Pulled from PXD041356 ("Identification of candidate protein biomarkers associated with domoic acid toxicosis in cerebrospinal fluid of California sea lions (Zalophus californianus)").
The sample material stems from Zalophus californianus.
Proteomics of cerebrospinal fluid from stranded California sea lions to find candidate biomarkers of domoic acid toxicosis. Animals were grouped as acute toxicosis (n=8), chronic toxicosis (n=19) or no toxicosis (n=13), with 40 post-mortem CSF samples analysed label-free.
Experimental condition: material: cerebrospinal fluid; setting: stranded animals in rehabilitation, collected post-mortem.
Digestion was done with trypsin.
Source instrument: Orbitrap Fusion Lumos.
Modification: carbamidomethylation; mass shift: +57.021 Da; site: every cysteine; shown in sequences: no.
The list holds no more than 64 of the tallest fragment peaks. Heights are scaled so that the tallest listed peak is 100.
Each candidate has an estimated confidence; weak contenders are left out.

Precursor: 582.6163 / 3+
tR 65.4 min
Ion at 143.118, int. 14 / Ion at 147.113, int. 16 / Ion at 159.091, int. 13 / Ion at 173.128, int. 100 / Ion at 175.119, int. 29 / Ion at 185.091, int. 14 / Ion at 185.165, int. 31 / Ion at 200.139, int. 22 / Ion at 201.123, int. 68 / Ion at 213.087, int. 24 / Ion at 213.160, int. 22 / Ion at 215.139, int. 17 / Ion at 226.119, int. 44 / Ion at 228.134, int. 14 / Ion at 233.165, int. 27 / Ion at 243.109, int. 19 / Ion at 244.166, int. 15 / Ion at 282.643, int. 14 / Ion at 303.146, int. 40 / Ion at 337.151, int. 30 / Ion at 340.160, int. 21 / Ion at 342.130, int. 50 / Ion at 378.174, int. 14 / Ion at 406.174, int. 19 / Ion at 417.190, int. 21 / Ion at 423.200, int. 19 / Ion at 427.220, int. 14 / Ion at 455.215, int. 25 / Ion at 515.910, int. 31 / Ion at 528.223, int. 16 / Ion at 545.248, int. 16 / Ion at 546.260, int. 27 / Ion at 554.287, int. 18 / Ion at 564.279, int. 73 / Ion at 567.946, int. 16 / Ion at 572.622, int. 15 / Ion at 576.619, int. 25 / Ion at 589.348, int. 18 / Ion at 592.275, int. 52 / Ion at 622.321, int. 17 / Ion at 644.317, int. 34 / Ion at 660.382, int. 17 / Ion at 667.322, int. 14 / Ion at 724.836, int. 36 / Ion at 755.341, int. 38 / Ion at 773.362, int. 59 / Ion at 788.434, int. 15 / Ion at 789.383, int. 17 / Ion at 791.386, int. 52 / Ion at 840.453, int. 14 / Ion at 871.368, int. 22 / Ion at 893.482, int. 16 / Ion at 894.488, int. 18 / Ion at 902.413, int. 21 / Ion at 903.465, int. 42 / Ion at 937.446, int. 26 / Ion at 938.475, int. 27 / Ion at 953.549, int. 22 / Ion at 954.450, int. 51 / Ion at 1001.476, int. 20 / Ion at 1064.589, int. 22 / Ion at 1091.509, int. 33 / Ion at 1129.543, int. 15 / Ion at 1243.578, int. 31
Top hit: VTPDELHYFVQNHF
Match confidence: 0.99
Mods: none; Elemental formula: C82H112N20O23; Calculated monoisotopic mass: 1744.8209 Da; Precursor mass error: +3.5 ppm; Explained intensity: 47%; Bonds covered: 10 of 13; Source protein: Cytochrome b-c1 complex subunit 2, mitochondrial (LOC113932530, A0A6J2EFB9); Location: 200-213; Measured neutral mass: 1744.827 Da; Residues the ladder does not order: V1-T2, E5-L6, H13-F14
Fragment assignments: 303.146 [y2 +HF], 417.190 [y3 +N], 545.248 [y4 +Q], 644.317 [y5 +V], 791.386 [y6 +F], 954.450 [y7 +Y], 1091.509 [y8 +H], 546.260 [y8 2+], 667.322 [y10 2+ +EL], 724.836 [y11 2+ +D], 773.362 [y12 2+ +P], 515.910 [y12 3+], 201.123 [b2 +VT], 528.223 [y4-NH3], 937.446 [b8-H2O], 173.128 [a2], 576.619 [parent-H2O 3+], 342.130 [int PDE], 455.215 [int PDEL], 592.275 [int PDELH], 755.341 [int PDELHY]